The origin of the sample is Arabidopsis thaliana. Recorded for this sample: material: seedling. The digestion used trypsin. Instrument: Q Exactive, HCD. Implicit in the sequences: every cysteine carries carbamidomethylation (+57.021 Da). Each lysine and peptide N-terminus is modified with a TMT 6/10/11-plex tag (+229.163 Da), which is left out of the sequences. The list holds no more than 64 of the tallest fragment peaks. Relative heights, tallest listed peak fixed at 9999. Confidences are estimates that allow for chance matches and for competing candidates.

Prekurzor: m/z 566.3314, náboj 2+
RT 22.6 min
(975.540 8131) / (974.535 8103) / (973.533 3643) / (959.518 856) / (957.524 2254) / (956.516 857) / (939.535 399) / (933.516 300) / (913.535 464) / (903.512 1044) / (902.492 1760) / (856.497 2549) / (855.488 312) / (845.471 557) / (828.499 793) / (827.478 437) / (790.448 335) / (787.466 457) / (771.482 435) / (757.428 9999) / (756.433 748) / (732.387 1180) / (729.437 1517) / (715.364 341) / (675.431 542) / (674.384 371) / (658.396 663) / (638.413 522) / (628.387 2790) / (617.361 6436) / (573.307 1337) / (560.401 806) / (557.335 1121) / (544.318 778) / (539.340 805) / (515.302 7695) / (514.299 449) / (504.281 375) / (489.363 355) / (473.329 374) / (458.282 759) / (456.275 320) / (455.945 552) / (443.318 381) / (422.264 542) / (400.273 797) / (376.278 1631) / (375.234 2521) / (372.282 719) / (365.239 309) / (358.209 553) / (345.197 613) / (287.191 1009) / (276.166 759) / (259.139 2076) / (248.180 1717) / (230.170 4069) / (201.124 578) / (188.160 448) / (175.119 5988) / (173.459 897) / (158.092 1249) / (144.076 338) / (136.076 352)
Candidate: GIDLEVTR
Match probability: 99%
Close rivals: none close
Calculated mass: 1130.6498 Da | Share of listed intensity explained: 54% | Bond coverage: 7 of 7 | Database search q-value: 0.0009 | Precursor neutral mass: 1130.648 Da
Fragment assignments:
mz,ion
158.092,y1-NH3
175.119,y1
201.124,int(VT)
230.170,cleaved tag
259.139,y2-NH3
276.166,y2
287.191,b1
358.209,y3-NH3
372.282,a2
375.234,y3
400.273,b2
504.281,y4
515.302,b3
617.361,y5
628.387,b4
715.364,y6-NH3
729.437,a5
732.387,y6
757.428,b5
828.499,a6
845.471,y7
856.497,b6
939.535,b7-H2O